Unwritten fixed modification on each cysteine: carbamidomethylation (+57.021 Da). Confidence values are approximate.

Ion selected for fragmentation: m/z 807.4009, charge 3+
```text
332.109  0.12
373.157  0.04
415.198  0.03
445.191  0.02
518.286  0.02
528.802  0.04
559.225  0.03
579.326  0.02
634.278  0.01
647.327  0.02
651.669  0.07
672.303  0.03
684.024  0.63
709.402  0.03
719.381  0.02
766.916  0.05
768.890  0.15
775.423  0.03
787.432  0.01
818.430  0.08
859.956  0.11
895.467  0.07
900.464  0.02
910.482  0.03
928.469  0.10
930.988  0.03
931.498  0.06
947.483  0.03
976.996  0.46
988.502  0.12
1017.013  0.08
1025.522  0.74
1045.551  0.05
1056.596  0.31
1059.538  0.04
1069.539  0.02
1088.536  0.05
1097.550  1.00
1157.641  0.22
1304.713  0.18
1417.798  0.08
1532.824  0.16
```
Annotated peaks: 332.109 b3, 415.198 internal WDL, 445.191 b4, 518.286 y4, 528.802 y9^2, 579.326 y10^2, 647.327 y5, 709.402 y12^2, 766.916 y13^2, 775.423 y6, 859.956 y14^2, 895.467 y15^2, 930.988 y16^2, 931.498 y16^2 iso1, 988.502 y17^2, 1056.596 y9, 1157.641 y10, 1304.713 y11, 1417.798 y12, 1532.824 y13
Call: SDELDAAWDLFTPALKELEEK - 99%
Molecular formula: C109H166N24O38; Calculated mass: 2419.1795 Da; Share of listed intensity explained: 32%; Backbone bonds with an ion: 13 of 20; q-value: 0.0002; Precursor neutral mass: 2419.181 Da

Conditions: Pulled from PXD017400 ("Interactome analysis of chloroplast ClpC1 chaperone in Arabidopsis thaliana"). In terms of species, the sample is from Arabidopsis thaliana. Sample conditions: material: rosette leaf, StrepTactin affinity eluate. Enzyme used for proteolysis: trypsin. Mass spectrometer: Q Exactive.